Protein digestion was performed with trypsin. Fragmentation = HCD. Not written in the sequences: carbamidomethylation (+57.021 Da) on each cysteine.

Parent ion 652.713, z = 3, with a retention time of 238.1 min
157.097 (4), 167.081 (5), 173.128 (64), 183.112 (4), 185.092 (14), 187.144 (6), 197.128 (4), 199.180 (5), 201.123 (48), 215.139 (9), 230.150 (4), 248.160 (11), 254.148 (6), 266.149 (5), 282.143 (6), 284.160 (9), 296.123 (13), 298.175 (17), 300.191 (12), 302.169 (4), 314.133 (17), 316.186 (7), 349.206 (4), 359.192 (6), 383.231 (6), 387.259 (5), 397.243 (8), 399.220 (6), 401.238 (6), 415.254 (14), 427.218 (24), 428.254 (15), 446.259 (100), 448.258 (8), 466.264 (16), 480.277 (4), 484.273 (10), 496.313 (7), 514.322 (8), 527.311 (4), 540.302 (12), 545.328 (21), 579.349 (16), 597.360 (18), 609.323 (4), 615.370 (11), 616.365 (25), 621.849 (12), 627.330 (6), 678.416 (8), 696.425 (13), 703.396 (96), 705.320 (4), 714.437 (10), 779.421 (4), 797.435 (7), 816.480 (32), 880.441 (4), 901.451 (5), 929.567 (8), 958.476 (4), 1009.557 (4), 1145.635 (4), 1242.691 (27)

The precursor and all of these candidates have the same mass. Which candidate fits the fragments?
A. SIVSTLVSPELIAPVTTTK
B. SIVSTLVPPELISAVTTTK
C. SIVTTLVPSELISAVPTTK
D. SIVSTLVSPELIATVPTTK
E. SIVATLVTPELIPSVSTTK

Select C (SIVTTLVPSELISAVPTTK). Matched b and y fragment ions: 4 for A, 4 for B, 16 for C, 6 for D and 4 for E.

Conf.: 98%
Ion assignments: 248.160 y2, 349.206 y3, 446.259 y4, 545.328 y5, 616.365 y6, 703.396 y7, 816.480 y8, 929.567 y9, 1145.635 y11, 1242.691 y12, 621.849 y12²⁺, 201.123 b2, 300.191 b3, 401.238 b4, 615.370 b6, 714.437 b7, 230.150 y2-H2O, 428.254 y4-H2O, 527.311 y5-H2O, 183.112 b2-H2O, 383.231 b4-H2O, 484.273 b5-H2O, 597.360 b6-H2O, 696.425 b7-H2O, 1009.557 b10-H2O, 173.128 a2, 157.097 int. PS-CO, 167.081 int. PS-H2O, 185.092 int. PS, 187.144 int. TL-CO, 197.128 int. VP, 215.139 int. TL, 266.149 int. VPS-H2O, 284.160 int. VPS, 296.123 int. PSE-H2O, 298.175 int. VPT, 302.169 int. VTT, 314.133 int. PSE, 316.186 int. TTL, 397.243 int. LVPS, 399.220 int. VPTT, 415.254 int. IVTT, 427.218 int. PSEL, 540.302 int. PSELI, 627.330 int. PSELIS